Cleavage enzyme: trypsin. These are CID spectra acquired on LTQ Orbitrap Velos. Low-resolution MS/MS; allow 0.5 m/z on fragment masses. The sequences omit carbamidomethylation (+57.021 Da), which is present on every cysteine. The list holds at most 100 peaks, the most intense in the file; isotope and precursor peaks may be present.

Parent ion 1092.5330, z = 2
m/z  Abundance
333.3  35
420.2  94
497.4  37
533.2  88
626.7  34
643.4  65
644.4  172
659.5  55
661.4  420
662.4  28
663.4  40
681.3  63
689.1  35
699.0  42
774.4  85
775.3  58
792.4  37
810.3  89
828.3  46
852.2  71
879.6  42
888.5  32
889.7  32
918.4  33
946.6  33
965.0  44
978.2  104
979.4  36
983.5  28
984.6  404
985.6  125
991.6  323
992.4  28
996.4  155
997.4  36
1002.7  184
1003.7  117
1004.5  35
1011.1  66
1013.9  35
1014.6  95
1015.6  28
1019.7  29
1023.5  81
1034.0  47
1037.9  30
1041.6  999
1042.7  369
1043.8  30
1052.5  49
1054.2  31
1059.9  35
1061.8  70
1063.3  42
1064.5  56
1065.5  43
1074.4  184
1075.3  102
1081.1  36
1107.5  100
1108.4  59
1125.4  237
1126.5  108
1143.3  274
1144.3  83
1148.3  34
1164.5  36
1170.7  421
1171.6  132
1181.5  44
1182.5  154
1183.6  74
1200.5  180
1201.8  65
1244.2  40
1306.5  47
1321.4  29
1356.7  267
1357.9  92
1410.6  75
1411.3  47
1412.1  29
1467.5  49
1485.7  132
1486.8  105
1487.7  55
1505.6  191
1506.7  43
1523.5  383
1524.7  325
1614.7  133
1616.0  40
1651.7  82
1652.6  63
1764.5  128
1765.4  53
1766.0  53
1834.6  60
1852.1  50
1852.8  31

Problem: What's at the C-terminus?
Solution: Lysine (K)

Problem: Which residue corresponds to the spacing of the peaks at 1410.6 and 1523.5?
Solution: The gap comes to 112.9. The residue that fits is leucine or isoleucine (L/I), residue mass 113.1.

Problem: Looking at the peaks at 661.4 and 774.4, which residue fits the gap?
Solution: The match is leucine or isoleucine (L/I): gap 113.0, residue mass 113.1.

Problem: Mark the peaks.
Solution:
333.3: y3
420.2: y4
533.2: y5
661.4: y6
774.4: y7
984.6: y9
1041.6: y10
1170.7: y11
1356.7: y12
1485.7: y13
1614.7: y14
991.6: y17++
828.3: b7
1014.6: b8
1143.3: b9
1200.5: b10
1410.6: b12
1523.5: b13
1651.7: b14
643.4: y6-H2O
644.4: y6-NH3
1023.5: y10-H2O
681.3: b6-H2O
810.3: b7-H2O
996.4: b8-H2O
1125.4: b9-H2O
1182.5: b10-H2O
1505.6: b13-H2O
662.4: y6 isotope
985.6: y9 isotope
1015.6: b8 isotope
1042.7: y10 isotope
1126.5: b9-H2O isotope
1144.3: b9 isotope
1171.6: y11 isotope
1183.6: b10-H2O isotope
1486.8: y13 isotope
1506.7: b13-H2O isotope
1524.7: b13 isotope
1652.6: b14 isotope

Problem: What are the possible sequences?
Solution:
- TTFGYEEWEGPLIQISGEK: 99%

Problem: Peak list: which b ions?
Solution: b7, b8, b9, b10, b12, b13 and b14.

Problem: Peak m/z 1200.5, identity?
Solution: Peak at m/z 1200.5, assigned b10: the first 10 residues (TTFGYEEWEG), charge 1+.

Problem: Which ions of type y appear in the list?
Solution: y3, y4, y5, y6, y7, y9, y10, y11, y12, y13, y14 and y17.